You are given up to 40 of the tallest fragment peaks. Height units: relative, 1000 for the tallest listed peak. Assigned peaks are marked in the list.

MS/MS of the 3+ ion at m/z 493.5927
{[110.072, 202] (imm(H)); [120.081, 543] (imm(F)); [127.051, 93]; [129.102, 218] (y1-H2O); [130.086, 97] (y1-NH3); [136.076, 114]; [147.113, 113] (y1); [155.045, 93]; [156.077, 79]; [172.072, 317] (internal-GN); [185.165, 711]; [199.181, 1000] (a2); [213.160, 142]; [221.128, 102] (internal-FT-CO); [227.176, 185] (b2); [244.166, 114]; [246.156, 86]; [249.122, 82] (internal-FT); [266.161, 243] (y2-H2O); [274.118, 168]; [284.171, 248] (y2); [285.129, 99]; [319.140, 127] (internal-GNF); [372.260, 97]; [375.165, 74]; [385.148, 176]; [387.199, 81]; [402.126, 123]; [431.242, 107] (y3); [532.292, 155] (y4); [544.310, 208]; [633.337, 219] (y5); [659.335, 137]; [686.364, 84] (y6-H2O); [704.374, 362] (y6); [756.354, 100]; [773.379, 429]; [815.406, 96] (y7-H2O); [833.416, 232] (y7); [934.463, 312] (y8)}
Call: LLGNFTEATTFHK
How sure: firm, 99%
Explained intensity: 62%
Backbone bonds with an ion: 9 of 12
Residues whose order the peaks leave open: G3-F5

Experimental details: Sample species: Homo sapiens. For these spectra the fragmentation method was HCD.